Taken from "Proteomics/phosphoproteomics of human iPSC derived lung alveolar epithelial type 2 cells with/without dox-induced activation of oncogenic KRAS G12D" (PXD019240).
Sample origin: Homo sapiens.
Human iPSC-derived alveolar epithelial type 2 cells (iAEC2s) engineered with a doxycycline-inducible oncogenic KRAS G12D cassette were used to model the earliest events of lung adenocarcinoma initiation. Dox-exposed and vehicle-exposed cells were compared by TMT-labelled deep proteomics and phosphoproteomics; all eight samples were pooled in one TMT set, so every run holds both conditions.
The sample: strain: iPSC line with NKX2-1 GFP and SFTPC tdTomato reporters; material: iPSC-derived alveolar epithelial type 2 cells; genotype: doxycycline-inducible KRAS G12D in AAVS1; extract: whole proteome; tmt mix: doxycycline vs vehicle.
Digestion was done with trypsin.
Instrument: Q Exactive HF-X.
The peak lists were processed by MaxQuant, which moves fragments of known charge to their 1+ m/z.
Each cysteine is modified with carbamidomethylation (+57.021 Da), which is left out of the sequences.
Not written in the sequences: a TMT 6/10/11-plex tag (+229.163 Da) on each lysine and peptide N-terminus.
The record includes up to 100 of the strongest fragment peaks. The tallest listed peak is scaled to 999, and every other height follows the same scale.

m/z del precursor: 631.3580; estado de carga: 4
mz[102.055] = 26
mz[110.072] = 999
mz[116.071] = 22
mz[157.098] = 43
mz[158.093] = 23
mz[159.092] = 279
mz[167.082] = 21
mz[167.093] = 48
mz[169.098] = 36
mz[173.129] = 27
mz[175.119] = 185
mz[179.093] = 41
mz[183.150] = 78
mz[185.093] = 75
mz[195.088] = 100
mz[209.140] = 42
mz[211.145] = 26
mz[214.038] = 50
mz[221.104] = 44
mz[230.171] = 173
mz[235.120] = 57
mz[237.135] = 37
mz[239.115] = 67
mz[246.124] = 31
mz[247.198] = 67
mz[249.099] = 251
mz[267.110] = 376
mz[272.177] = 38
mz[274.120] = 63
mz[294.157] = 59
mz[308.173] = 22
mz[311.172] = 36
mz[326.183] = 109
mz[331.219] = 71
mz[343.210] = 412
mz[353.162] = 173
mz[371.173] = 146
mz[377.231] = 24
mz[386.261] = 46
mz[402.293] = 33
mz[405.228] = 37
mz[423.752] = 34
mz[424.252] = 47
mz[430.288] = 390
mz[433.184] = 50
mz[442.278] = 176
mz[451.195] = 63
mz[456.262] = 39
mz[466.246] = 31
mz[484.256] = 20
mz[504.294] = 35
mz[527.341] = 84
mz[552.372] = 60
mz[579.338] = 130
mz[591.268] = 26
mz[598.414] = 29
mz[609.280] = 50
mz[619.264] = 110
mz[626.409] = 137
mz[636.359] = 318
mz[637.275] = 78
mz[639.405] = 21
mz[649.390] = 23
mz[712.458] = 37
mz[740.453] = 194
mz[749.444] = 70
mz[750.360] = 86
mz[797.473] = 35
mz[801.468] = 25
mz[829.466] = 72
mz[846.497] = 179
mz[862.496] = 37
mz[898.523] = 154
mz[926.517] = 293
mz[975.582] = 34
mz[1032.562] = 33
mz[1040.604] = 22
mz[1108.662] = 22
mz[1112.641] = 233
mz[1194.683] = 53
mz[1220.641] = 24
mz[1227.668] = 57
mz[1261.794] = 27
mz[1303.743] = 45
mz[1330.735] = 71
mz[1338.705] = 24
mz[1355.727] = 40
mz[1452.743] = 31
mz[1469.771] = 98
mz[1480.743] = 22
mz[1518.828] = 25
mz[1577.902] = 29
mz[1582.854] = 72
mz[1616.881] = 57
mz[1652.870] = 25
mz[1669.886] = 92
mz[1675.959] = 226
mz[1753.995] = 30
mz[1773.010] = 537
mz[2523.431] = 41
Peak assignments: y1 (175.12), y5 (862.50), y6 (975.58), y7 (1112.64), y8 (1227.67), y9 (1355.73), y10 (1469.77), y11 (1582.85), y12 (1669.89), b1 (331.22), b2 (430.29), b3 (527.34), b4 (626.41), b5 (740.45), y1-17 (158.09), y9-17 (1338.71), y10-17 (1452.74), y12-17 (1652.87), a2 (402.29), a4 (598.41), a5 (712.46), internal-PVN (311.17), imm E (102.06), imm H (110.07), intact tag (230.17)
Shortlist:
* TVPVNLSLNQDHLENSKR - 99%
PTMs: only the fixed ones
Theoretical neutral mass: 2521.4018 Da
Error: +0.4 ppm
Bond coverage: 14 of 17
Protein match: Grainyhead-like protein 2 homolog (GRHL2, Q6ISB3)
Protein positions: 119-136
Neutral mass: 2521.403 Da
Residues the ladder does not order: E14-K17